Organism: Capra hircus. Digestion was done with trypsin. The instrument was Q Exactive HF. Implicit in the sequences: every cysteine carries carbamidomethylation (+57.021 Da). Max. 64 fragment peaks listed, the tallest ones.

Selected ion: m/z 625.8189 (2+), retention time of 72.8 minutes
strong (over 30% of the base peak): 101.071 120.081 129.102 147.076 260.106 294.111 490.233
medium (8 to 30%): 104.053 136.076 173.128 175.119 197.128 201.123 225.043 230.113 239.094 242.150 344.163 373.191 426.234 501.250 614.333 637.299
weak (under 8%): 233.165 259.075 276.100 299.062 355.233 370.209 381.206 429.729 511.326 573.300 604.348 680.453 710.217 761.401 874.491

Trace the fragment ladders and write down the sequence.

The precursor m/z of 625.8189 at charge 2+ translates to a neutral mass of 1249.623 Da.

Series: y; read from: C-terminus; start: water plus a proton (19.018):
y1 147.076: +128.058 = Q
y2 294.111: +147.035 = M(+15.99)
y4 490.233: +196.122 = a gap that may be P + V (this step gives no order)
y5 637.299: +147.066 = F
MH+ - last y ion: 613.33 = a stretch that the mass alone does not identify

The b series is read from the N-terminus and starts from a proton (1.007):
b2 260.106: +259.099 = a gap that may be C(+57.02) + V, or M + Q (this step gives no order)
b3 373.191: +113.085 = L/I
b4 501.250: +128.059 = Q
b5 614.333: +113.083 = L/I
b6 761.401: +147.068 = F

These singly charged ions give only part of the sequence: [gap 259.099]LQLF[gap 196.122]M[Oxidation]Q. L stands for leucine or isoleucine, which have the same mass.

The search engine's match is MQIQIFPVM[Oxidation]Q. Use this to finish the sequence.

- MQ: calculated 259.099, observed 259.099
- PV: calculated 196.121, observed 196.122
Peptide mass: 1249.620 Da (calculated).

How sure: 99%
Peak assignments:
147.076,y1+
294.111,y2+
490.233,y4+
637.299,y5+
260.106,b2+
373.191,b3+
501.250,b4+
614.333,b5+
761.401,b6+
230.113,y2-CH4SO+
276.100,y2-H2O+
426.234,y4-CH4SO+
573.300,y5-CH4SO+
197.128,internal PV
242.150,internal QI
344.163,internal PVM[Oxidation]
355.233,internal IQI
370.209,internal QIQ
101.071,immonium Q
104.053,immonium M
120.081,immonium F